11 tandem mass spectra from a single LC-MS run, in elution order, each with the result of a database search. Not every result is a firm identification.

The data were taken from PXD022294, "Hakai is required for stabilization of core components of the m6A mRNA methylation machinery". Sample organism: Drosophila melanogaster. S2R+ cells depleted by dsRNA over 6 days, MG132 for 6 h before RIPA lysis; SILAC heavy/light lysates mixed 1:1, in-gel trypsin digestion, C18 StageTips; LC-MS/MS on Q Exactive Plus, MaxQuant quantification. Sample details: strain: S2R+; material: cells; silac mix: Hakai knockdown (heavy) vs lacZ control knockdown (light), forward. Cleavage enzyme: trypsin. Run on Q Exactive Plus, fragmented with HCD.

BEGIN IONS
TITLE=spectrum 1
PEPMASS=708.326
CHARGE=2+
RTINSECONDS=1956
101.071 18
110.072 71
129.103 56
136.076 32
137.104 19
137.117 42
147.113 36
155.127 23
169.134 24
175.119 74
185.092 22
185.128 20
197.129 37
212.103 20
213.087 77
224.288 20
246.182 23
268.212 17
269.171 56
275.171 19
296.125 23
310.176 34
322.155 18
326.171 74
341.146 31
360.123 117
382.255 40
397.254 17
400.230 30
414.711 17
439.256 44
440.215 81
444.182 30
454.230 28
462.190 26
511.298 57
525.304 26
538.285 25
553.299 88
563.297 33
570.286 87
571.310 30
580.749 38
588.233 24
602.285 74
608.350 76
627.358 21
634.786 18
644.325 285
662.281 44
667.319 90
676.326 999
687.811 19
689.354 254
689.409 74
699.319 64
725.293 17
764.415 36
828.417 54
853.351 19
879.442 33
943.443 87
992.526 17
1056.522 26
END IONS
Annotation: y1 +R (175.119), y2 +M[+15.9949] (322.155), y4 +QL (563.297), y6 +HQ (828.417), y6++ (414.711), y7 +D (943.443), y8 +I (1056.522), b3 +[+42.0106]-ADM (360.123), b5 +ID (588.233), b6 +H (725.293), b7 +Q (853.351), y5-CH4SO (627.358), y6-CH4SO (764.415), y7-CH4SO (879.442), y8-CH4SO (992.526), p-CH4SO++ (676.326), p-H2O++ (699.319), imm Q (101.071), imm H (110.072)
Best hit: [+42.0106]-ADMIDHQQLM[+15.9949]R
Estimated confidence: probable, 85%
Formula: C57H94N18O20S2
Monoisotopic mass: 1414.6333 Da
Protein: AT21416p (Past1, Q8T8W3)
Residues the ladder does not order: A1-M3, Q8-L9

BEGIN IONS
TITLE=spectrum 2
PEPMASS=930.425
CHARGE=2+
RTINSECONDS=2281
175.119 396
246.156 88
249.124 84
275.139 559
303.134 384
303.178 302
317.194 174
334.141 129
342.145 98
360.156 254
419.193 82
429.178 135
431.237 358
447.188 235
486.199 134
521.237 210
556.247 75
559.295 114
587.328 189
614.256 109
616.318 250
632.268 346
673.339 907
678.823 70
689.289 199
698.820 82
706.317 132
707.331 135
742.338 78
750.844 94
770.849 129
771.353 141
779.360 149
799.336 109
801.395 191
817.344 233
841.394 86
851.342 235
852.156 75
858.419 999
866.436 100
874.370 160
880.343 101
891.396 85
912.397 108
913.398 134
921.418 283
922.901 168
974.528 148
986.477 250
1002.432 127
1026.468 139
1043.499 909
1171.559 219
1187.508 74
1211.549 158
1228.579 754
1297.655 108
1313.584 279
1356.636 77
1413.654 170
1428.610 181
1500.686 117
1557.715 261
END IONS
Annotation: y1 +R (175.119), y2 +Q (303.178), y3 +Q (431.237), y4 +Q (559.295), y5 +G (616.318), y6 +G (673.339), y7 +Q (801.395), y8 +G (858.419), y9 +Q (986.477), y10 +G (1043.499), y11 +Q (1171.559), y12 +G (1228.579), y13 +Q (1356.636), y13++ (678.823), y14 +G (1413.654), y14++ (707.331), y15 +S (1500.686), y15++ (750.844), y16 +G (1557.715), y16++ (779.360), b2 +[+26.0157]-EF (303.134), b3 +G (360.156), b4 +S (447.188), b6 +GQ (632.268), b7 +G (689.289), b8 +Q (817.344), b9 +G (874.370), b10 +Q (1002.432), b12 +GQ (1187.508), y8-NH3 (841.394), y10-NH3 (1026.468), y12-NH3 (1211.549), y14-NH3++ (698.820), y15-NH3++ (742.338), y16-NH3++ (770.849), b3-H2O (342.145), b4-H2O (429.178), b5-H2O (486.199), b6-H2O (614.256), b8-H2O (799.336), a2 (275.139), a4 (419.193), p-H2O++ (921.418), y16-NH3++ 13C (771.353)
Best hit: [+26.0157]-EFGSGQGQGQGQGGQQQR
Estimated confidence: probable, 85%
Monoisotopic mass: 1858.8306 Da
Protein: LD07162p (vig, Q9V426)
Residues the ladder does not order: E1-F2

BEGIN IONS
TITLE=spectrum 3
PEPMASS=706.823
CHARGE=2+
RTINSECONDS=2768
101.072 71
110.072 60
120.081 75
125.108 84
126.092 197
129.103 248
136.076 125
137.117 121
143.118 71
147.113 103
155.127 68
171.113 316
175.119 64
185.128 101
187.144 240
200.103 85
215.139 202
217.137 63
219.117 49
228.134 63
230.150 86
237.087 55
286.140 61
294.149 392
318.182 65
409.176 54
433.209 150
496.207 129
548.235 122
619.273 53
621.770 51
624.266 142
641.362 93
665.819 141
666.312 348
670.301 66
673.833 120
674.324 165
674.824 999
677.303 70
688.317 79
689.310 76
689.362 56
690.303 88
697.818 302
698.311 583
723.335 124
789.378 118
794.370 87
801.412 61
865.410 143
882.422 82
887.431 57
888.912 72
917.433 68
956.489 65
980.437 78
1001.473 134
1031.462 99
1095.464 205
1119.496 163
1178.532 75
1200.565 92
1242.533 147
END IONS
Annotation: y1 +K (147.113), y2 +M[+15.9949] (294.149), y3 +D (409.176), y4 +S (496.207), y5 +Q (624.266), y6 +V (723.335), y7 +A (794.370), y8 +A (865.410), y9 +D (980.437), y10 +D (1095.464), y11 +F (1242.533), y11++ (621.770), b1 +[+42.0106]-K (171.113), b2 +F (318.182), b3 +D (433.209), b4 +D (548.235), b5 +A (619.273), b6 +A (690.303), b7 +V (789.378), b8 +Q (917.433), b10 +SD (1119.496), y1-H2O (129.103), y2-CH4SO (230.150), y8-CH4SO (801.412), y10-CH4SO (1031.462), y11-CH4SO (1178.532), a1 (143.118), p-CH4SO++ (674.824), p-H2O++ (697.818), p-NH3++ (698.311), VQ internal (228.134), imm Q (101.072), imm F (120.081)
Best hit: [+42.0106]-KFDDAAVQSDM[+15.9949]K
Estimated confidence: probable, 90%
Formula: C59H93N15O23S
Monoisotopic mass: 1411.6289 Da
Protein: Heat shock 70 kDa protein cognate 4 (Hsc70-4, P11147)
Residues the ladder does not order: none

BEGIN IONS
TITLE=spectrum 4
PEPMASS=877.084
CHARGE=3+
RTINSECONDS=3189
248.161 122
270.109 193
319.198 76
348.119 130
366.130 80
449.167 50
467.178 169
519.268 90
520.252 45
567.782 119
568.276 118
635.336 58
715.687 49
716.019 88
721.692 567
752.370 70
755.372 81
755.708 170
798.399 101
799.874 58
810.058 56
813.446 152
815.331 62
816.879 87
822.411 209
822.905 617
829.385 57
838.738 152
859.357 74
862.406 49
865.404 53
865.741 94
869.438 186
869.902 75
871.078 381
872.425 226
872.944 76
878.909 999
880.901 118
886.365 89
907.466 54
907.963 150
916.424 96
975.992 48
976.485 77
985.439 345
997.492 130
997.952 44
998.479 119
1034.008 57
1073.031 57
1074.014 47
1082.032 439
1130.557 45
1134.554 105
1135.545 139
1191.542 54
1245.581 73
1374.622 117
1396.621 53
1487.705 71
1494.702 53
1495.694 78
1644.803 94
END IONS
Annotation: y2 +TK (248.161), y3 +A (319.198), y6 +TSQ (635.336), y7 +Y (798.399), y8 +A (869.438), y9 +Q (997.492), y10 +H (1134.554), y10++ (567.782), y15 (1644.803), y15++ (822.905), y17++ +AV (907.963), y18++ +H (976.485), y20++ +PN (1082.032), y21+++ +T (755.372), y23+++ +SY (838.738), b3 +DSY (366.130), b4 +T (467.178), b7 +PNH (815.331), b8 +A (886.365), b9 +V (985.439), b13 (1396.621), b14 +V (1495.694), b15++ +H (816.879), b16++ +Q (880.901), b17++ +A (916.424), b18++ +Y (997.952), b22++ (1191.542), y20-H2O++ (1073.031), b3-H2O (348.119), b4-H2O (449.167), p-H2O+++ (871.078), PNHAV internal (519.268), y21+++ 13C (755.708)
Best hit: DSYTPNHAVPGQQ[+0.9840]VHQAYTSQATK
Estimated confidence: possible, 55%
Alternatives: DSYTPNHAVPGQ[+0.9840]QVHQAYTSQATK (possible, 40%)
Same sequence; the site is what is uncertain.

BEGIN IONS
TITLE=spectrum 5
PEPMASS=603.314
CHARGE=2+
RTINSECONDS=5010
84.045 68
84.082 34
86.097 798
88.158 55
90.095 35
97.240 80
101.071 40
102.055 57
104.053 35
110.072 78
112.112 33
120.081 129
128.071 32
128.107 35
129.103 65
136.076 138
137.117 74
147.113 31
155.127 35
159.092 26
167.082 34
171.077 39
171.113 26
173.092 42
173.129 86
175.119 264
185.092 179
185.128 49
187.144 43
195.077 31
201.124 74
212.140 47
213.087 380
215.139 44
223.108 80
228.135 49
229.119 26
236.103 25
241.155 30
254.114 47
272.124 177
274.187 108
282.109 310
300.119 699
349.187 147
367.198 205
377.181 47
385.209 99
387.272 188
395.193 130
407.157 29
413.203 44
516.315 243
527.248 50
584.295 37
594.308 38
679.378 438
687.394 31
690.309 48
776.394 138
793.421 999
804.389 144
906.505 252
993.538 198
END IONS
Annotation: y1 +R (175.119), y2 +V (274.187), y3 +L (387.272), y4 +E (516.315), y5 +Y (679.378), y6 +N (793.421), y7 +I (906.505), y8 +S (993.538), b2 +[+26.0157]-EG (213.087), b3 +S (300.119), b4 +I (413.203), b5 +N (527.248), b6 +Y (690.309), y6-NH3 (776.394), b2-H2O (195.077), b3-H2O (282.109), b4-H2O (395.193), a1 (128.071), a2 (185.092), a3 (272.124), a4 (385.209), p-H2O++ (594.308), SI-CO internal (173.129), SI internal (201.124), IN internal (228.135), NYE internal (407.157), imm E-H2O (84.045), imm L/I (86.097), imm E (102.055), imm Y (136.076)
Best hit: [+26.0157]-EGSINYELVR
Estimated confidence: probable, 90%
Monoisotopic mass: 1204.6088 Da
Residues the ladder does not order: E1-G2

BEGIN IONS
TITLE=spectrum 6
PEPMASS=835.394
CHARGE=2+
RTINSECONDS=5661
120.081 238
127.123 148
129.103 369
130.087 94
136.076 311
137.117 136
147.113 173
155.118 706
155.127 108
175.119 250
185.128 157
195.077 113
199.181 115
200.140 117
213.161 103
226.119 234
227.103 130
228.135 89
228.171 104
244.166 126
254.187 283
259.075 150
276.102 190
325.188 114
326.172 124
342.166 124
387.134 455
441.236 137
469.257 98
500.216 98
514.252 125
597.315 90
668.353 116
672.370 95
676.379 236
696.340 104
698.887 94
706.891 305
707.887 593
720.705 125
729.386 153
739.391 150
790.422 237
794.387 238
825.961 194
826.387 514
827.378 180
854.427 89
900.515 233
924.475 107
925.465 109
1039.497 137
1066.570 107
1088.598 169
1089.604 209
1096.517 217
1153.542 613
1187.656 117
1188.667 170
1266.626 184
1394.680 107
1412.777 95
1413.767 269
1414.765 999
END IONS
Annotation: y1 +R (175.119), y3 +FF (469.257), y4 +Q (597.315), y5 +A (668.353), y6 +A (739.391), y9 +NAN[+0.9840] (1039.497), y10 +G (1096.517), y11 +G (1153.542), y12 +L (1266.626), y13 +Q (1394.680), b2 +QM[+15.9949] (276.102), b2-NH3 (259.075), b3-NH3 (387.134), b4-NH3 (500.216), p-H2O++ (826.387), LGG internal (228.135), imm F (120.081)
Best hit: QM[+15.9949]QLGGNAN[+0.9840]AAQFFR
Estimated confidence: probable, 85%
Alternatives: QM[+15.9949]QLGGN[+0.9840]ANAAQFFR (unlikely, 15%)
Same sequence; the site is what is uncertain.
Formula: C71H108N22O23S
Monoisotopic mass: 1668.7678 Da
Protein: ADP-ribosylation factor GTPase activating protein 3, isoform H (ArfGAP3, A8JNX0)
Residues the ladder does not order: Q1-M2, N7-N9

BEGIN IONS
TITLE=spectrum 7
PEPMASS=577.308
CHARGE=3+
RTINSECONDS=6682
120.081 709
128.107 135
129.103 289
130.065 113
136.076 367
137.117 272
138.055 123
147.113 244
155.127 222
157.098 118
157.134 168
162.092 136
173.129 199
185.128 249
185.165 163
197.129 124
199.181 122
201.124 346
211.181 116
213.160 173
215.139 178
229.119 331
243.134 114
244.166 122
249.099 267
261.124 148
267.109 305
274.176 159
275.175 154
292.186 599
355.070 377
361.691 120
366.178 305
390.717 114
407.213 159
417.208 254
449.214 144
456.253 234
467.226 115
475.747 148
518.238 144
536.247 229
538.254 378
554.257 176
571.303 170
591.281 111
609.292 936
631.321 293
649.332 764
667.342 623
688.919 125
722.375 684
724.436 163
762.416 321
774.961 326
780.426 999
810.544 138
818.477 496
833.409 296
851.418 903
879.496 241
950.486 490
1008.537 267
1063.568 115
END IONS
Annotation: y1 +K[+8.0142] (155.127), y2 +H (292.186), y3 +D (407.213), y4 +M (538.254), y5 +A (609.292), y6 +I (722.375), y6++ (361.691), y7 +E (851.418), y8 +V (950.486), y8++ (475.747), y9 +L (1063.568), b2 +EH (267.109), b3 +V (366.178), b4 +T (467.226), b5 +S (554.257), b6 +I (667.342), b7 +L (780.426), b7++ (390.717), b8 +V (879.496), b9 +E (1008.537), y1-H2O (137.117), y2-H2O (274.176), y5-H2O (591.281), y7-H2O (833.409), y7-H2O++ (417.208), b2-H2O (249.099), b4-H2O (449.214), b5-H2O (536.247), b6-H2O (649.332), b7-H2O (762.416), p-H2O+++ (571.303), IA-CO internal (157.134), VT-CO internal (173.129), IA internal (185.128), LV-CO internal (185.165), VT internal (201.124), LV internal (213.160), EI-CO internal (215.139), VE internal (229.119), EI internal (243.134)
Best hit: EHVTSILVEIAMDHK[+8.0142]
Estimated confidence: confident, 99%
Formula: C69[13C]6H124N18[15N]2O24S
Monoisotopic mass: 1728.8960 Da
Residues the ladder does not order: E1-H2

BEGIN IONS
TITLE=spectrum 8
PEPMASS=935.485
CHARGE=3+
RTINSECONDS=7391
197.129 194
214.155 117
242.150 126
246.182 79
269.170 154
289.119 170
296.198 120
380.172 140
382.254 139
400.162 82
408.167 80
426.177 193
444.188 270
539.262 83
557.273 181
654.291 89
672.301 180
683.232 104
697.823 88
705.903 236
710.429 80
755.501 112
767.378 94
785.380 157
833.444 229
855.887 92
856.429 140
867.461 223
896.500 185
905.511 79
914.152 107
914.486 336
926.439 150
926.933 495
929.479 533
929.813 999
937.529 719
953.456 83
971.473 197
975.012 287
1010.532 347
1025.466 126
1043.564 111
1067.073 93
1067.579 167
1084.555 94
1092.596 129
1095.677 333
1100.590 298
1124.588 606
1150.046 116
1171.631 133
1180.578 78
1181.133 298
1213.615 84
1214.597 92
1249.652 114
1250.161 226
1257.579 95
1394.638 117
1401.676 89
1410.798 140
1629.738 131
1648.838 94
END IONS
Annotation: y2 +VK (246.182), y7 (755.501), y11 (1095.677), y14 +PAM[+15.9949] (1410.798), y14++ (705.903), y17++ +GEH (867.461), y20++ +GSA (975.012), y21++ +A (1010.532), y22++ +I (1067.073), y23++ +D (1124.588), y24++ +I (1181.133), y25++ +H (1249.652), y25+++ (833.444), b3 +[+42.0106]-YTH (444.188), b4 +I (557.273), b5 +D (672.301), b6 +I (785.380), b7 +A (856.429), b12 (1257.579), b13 +H (1394.638), b13++ (697.823), b20++ (1025.466), b2-H2O (289.119), b3-H2O (426.177), b4-H2O (539.262), b5-H2O (654.291), b6-H2O (767.378), b24-H2O++ (1214.597), p-CH4SO+++ (914.152), p-H2O+++ (929.479), p-NH3+++ (929.813), IAG internal (242.150), p-CH4SO+++ 13C (914.486), y22++ 13C (1067.579), y25++ 13C (1250.161)
Best hit: [+42.0106]-YTHIDIAGSAGEHPAM[+15.9949]PTAAPLVSLVK
Estimated confidence: unlikely, 35%

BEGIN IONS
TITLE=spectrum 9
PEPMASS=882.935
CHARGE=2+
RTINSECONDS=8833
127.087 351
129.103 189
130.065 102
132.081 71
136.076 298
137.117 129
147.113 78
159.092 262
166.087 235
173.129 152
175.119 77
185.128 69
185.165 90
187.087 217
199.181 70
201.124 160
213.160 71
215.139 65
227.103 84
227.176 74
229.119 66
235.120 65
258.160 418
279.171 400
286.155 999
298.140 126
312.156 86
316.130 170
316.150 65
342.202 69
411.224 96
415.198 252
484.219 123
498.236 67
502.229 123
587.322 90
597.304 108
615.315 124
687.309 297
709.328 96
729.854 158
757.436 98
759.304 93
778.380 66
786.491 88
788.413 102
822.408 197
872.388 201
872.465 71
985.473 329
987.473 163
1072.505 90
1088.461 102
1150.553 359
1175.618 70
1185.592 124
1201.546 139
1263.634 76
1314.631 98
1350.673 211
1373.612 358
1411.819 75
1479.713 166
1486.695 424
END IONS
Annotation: y1 +F (166.087), y2 +L (279.171), y6 (757.436), y7 +D (872.465), y9 +YD (1150.553), y10 +L (1263.634), y11 +S (1350.673), y12 +E (1479.713), b2 +VW (286.155), b3 +E (415.198), b4 +S (502.229), b5 +L (615.315), b6 +Y (778.380), b11 (1373.612), b11++ (687.309), b12 +L (1486.695), b4-H2O (484.219), b5-H2O (597.304), a2 (258.160), a5 (587.322), SL-CO internal (173.129), LL-CO internal (199.181), SL internal (201.124), LL internal (227.176), DL internal (229.119), WE internal (316.130), DLL internal (342.202), imm Y (136.076), imm W (159.092)
Best hit: VWESLYDDNK[+8.0142]DLLF
Estimated confidence: confident, 99%
Formula: C76[13C]6H117N15[15N]2O26
Monoisotopic mass: 1763.8498 Da
Protein: Carboxylic ester hydrolase (alpha-Est7, Q9VIB5)
Residues the ladder does not order: V1-W2, N9-D11

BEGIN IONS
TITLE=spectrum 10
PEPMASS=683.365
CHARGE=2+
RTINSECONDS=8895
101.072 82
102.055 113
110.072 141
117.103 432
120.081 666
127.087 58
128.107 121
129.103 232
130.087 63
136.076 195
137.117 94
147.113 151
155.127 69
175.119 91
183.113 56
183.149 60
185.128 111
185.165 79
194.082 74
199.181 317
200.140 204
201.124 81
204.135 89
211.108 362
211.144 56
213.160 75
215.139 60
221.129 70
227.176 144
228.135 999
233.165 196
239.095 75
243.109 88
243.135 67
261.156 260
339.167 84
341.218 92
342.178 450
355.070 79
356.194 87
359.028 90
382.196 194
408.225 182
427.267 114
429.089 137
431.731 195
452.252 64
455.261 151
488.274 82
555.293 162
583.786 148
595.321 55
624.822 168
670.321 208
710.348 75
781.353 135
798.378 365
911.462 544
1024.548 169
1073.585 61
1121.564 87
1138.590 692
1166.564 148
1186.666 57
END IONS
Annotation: y1 +K (147.113), y2 +G (204.135), y3 +G (261.156), y4 +F (408.225), y5 +F (555.293), y6 +N[+0.9840] (670.321), y7 +Q (798.378), y8 +L (911.462), y9 +L (1024.548), y10 +N (1138.590), b2 +VQ (228.135), b3 +N (342.178), b4 +L (455.261), y1-H2O (129.103), y1-NH3 (130.087), y7-NH3 (781.353), y10-NH3 (1121.564), b2-NH3 (211.108), a2 (200.140), a4 (427.267), LL-CO internal (199.181), LL internal (227.176), QN internal (243.109), NLL internal (341.218), QNL internal (356.194), imm Q (101.072), imm F (120.081)
Best hit: VQNLLQN[+0.9840]FFGGK
Estimated confidence: confident, 98%
Formula: C63H96N16O18
Monoisotopic mass: 1364.7089 Da
Protein: Heat shock protein 68 (Hsp68, O97125)
Residues the ladder does not order: V1-Q2

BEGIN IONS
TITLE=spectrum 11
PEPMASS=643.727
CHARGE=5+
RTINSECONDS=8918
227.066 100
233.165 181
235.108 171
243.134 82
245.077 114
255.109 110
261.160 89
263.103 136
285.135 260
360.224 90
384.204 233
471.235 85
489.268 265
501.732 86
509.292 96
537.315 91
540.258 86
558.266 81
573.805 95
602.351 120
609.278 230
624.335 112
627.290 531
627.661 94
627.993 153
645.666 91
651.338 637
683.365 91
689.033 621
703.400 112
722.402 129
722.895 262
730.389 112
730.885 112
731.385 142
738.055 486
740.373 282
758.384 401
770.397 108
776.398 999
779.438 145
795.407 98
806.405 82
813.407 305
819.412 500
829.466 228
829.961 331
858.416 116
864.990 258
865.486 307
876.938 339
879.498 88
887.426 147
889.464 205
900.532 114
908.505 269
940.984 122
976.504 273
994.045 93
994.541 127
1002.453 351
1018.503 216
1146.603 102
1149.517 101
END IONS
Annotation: y3 +NVK (360.224), y4 +E (489.268), y5 +L (602.351), y6 +T (703.400), y8 +GE (889.464), y9 +E (1018.503), y10 +K (1146.603), y10++ (573.805), y13++ +NSL (730.885), y14++ +E (795.407), y15++ +Y (876.938), y16++ +K (940.984), y16+++ (627.661), y17++ +A (976.504), y17+++ (651.338), y18+++ +I (689.033), y19+++ +F (738.055), y20+++ +D (776.398), y21+++ +E (819.412), b2 +FH (285.135), b3 +V (384.204), b4 +S (471.235), b5 +S (558.266), b7 +SL (758.384), b8 +E (887.426), b9 +D (1002.453), b9++ (501.732), b10 +F (1149.517), b5-H2O (540.258), b6-H2O (627.290), b7-H2O (740.373), a7 (730.389), ED-H2O internal (227.066), FI-CO internal (233.165), DF-CO internal (235.108), LE internal (243.134), ED internal (245.077), FI internal (261.160), DF internal (263.103), y16+++ 13C (627.993), y13++ 13C (731.385)
Best hit: FHVSSSLEDFIAKYENSLKEGETLENVK with an M+1 precursor
Estimated confidence: confident, 99%
Formula: C143H221N35O49
Monoisotopic mass: 3212.5877 Da
Residues the ladder does not order: F1-H2, S6-L7, N16-L18, G21-E22, N26-K28